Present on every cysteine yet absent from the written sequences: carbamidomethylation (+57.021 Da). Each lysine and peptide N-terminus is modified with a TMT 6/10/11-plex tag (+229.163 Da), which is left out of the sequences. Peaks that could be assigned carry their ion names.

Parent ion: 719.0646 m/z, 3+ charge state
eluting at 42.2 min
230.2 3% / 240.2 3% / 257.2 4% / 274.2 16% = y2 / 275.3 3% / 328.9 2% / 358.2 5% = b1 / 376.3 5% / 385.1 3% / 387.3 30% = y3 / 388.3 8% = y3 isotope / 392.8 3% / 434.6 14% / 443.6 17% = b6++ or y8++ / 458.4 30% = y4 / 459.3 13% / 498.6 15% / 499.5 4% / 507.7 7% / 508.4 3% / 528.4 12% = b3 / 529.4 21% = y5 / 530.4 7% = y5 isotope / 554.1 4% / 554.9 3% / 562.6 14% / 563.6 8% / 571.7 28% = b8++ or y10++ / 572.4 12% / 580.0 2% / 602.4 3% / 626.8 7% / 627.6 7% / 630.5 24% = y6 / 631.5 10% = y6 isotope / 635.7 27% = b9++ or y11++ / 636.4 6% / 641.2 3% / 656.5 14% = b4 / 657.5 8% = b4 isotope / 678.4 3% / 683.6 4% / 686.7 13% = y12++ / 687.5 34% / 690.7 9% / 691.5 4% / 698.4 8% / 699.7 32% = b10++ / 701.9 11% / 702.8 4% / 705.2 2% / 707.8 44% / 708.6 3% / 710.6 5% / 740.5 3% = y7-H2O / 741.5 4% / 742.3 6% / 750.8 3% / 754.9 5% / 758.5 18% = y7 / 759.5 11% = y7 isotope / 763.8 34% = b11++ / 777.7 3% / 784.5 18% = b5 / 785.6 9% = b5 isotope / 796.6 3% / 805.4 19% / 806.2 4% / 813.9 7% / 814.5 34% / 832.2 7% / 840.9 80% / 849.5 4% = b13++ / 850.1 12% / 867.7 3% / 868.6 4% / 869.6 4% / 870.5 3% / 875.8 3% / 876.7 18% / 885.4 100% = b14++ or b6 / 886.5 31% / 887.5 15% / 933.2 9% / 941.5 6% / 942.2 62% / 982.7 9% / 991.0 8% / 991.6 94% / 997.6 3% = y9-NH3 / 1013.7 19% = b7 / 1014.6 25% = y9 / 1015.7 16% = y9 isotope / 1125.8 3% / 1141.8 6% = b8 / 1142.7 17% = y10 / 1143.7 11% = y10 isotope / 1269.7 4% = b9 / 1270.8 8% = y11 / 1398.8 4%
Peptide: QGLQQTQQQQQTAALVR
ID confidence: 99%
Molecular formula: C87[13C]4H156N29[15N]O30; Calculated mass: 2154.1708 Da; Share of listed intensity explained: 45%; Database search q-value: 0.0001

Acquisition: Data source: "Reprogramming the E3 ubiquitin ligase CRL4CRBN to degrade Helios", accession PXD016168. Taxonomy: Homo sapiens. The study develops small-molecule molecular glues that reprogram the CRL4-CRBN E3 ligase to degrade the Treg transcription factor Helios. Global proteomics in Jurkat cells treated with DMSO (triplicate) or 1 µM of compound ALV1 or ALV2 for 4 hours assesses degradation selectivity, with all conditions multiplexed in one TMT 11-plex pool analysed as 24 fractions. Sample conditions: run type: fraction series; strain: Jurkat; material: cells; health: T-cell acute lymphoblastic leukemia cell line; time: 4 hours; tmt channels: vehicle (DMSO) x3, ALV1 1 µM, ALV2 1 µM; fraction: 12. Digest: trypsin. The mass spectrometer used was Orbitrap Fusion Lumos, with CID as the fragmentation method. Expect fragment mass errors of up to 0.5 m/z.